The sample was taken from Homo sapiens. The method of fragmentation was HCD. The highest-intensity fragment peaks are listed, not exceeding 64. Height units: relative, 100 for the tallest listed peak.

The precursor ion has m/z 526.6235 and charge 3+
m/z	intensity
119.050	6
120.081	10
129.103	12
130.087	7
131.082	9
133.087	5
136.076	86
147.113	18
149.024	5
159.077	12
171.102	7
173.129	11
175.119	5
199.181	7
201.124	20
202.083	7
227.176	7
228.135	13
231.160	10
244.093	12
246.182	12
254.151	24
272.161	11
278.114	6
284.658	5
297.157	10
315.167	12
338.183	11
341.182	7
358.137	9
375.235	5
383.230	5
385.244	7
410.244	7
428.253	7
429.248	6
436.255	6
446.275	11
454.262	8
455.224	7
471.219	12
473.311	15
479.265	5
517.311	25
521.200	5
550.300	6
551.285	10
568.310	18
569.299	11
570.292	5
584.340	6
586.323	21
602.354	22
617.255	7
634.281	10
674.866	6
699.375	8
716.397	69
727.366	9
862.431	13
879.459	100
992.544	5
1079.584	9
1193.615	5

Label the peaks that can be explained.
y1-H2O = 129.10, y1-NH3 = 130.09, a2 = 131.08, Imm-Y = 136.08, y1 = 147.11, b2 = 159.08, internal-SI-CO = 173.13, internal-IL-CO = 199.18, internal-SI = 201.12, internal-NS = 202.08, internal-IL = 227.18, internal-LN = 228.14, internal-NE = 244.09, y2 = 246.18, b3-H2O = 254.15, b3 = 272.16, internal-YN = 278.11, internal-LNS-H2O = 297.16, internal-LNS = 315.17, internal-NEN = 358.14, b4 = 385.24, internal-SILN = 428.25, internal-NENL = 471.22, y4 = 473.31, internal-YNEN = 521.20, b6-H2O = 568.31, b6-NH3 = 569.30, y5-H2O = 584.34, b6 = 586.32, y5 = 602.35, y6-NH3 = 699.38, y6 = 716.40, y7-NH3 = 862.43, y7 = 879.46, y8 = 992.54, y9 = 1079.58, y10 = 1193.62

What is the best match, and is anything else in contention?
ASILNSLYNENLVK (high)

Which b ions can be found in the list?
b2, b3, b4 and b6.

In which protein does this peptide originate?
eIF5-mimic protein 2 (BZW1, Q7L1Q6), residues 165 to 178.